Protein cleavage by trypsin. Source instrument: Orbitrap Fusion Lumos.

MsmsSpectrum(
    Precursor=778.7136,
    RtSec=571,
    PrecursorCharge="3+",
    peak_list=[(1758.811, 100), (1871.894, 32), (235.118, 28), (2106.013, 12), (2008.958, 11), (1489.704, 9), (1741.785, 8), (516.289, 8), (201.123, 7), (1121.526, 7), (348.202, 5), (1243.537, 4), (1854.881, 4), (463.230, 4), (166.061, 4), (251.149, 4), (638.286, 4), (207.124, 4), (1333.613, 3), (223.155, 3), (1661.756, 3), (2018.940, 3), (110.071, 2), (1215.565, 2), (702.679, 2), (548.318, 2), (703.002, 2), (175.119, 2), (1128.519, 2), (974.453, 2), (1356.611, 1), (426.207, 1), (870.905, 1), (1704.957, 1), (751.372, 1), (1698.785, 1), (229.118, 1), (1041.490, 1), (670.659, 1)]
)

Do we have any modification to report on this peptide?
No reportable modification.

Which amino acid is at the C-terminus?
Arginine, written R.

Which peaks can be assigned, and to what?
mz,ion
110.071,immonium H
175.119,y_1
201.123,a_2
207.124,int PH-CO
223.155,int HL-CO
229.118,b_2
235.118,int PH
251.149,int HL
348.202,int IPH
426.207,int PGDR
463.230,b_4
516.289,y_4
638.286,int PGDRPD
702.679,y_18+++
870.905,y_15-H2O++
1121.526,y_9
1333.613,y_11
1489.704,y_12
1661.756,y_14
1741.785,y_15-NH3
1758.811,y_15
1854.881,y_16-NH3
1871.894,y_16
2008.958,y_17
2106.013,y_18

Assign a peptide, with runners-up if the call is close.
1. DIPHLPGDRPDFTQNDVQNR (confidence 0.99)